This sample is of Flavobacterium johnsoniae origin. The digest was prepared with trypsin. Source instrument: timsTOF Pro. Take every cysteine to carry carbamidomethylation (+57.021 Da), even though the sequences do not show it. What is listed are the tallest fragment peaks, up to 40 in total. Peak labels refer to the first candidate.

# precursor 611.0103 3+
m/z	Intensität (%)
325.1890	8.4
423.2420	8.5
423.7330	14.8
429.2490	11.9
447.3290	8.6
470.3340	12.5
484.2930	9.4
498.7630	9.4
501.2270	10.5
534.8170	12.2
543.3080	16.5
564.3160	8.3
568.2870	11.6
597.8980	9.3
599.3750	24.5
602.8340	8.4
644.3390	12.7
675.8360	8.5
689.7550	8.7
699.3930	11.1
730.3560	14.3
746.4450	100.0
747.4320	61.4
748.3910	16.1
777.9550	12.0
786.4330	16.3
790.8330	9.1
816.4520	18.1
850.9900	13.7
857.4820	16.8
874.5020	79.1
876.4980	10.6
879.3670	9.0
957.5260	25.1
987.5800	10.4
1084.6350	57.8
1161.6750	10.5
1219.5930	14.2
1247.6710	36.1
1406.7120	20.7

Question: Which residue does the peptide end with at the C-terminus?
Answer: Lysine, K.

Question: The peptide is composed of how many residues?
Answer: 15 residues.

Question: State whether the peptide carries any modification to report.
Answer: Negative.

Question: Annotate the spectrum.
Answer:
470.3340  y4
599.3750  y5
746.4450  y6
874.5020  y7
987.5800  y8
1084.6350  y9
957.5260  b8
857.4820  y7-NH3
429.2490  y7-NH3++
730.3560  b6-NH3
325.1890  PNL internal

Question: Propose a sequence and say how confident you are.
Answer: MKPNLYPLQFEPILK
Est. probability: 99%

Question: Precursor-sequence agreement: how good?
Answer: The deviation from the calculated m/z of 611.0111 is -1.3 ppm.

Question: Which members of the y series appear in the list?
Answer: y4, y5, y6, y7, y8 and y9.